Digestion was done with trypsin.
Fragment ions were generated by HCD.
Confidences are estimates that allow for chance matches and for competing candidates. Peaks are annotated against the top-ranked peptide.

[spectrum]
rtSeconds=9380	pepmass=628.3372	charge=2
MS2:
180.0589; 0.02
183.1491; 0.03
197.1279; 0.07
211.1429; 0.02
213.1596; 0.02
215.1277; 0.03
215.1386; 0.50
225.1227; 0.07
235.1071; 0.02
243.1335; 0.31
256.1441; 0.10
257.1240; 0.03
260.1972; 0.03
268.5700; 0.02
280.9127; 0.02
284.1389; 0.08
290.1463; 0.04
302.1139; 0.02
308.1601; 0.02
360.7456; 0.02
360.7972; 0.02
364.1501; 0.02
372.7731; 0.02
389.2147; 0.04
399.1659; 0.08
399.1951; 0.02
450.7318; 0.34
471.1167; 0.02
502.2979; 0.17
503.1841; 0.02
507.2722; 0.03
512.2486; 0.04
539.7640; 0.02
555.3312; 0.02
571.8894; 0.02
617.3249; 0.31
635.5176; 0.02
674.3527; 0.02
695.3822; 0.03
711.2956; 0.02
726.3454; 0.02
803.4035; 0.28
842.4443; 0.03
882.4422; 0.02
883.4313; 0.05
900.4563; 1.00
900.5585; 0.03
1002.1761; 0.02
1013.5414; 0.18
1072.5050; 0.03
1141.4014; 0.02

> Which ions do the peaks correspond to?
290.1463 -> y2; 389.2147 -> y3; 502.2979 -> y4; 617.3249 -> y5; 803.4035 -> y6; 900.4563 -> y7; 450.7318 -> y7²⁺; 1013.5414 -> y8; 507.2722 -> y8²⁺; 243.1335 -> b2; 882.4422 -> y7-H2O; 883.4313 -> y7-NH3; 225.1227 -> b2-H2O; 215.1386 -> a2; 183.1491 -> internal LP-CO; 211.1429 -> internal LP; 213.1596 -> internal LV; 256.1441 -> internal PW-CO; 284.1389 -> internal PW; 302.1139 -> internal WD; 399.1659 -> internal PWD; 512.2486 -> internal LPWD; 726.3454 -> internal PWDLVD

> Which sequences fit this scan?
EILPWDLVDR
Certainty: 99%
Alternative assignments: nothing close

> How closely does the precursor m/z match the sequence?
m/z (calc) = 628.3377; error = -0.8 ppm.

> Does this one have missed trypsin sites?
No, none.

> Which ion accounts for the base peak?
m/z 900.4563 is assigned as y7, that is, the last 7 residues (PWDLVDR), charge 1+.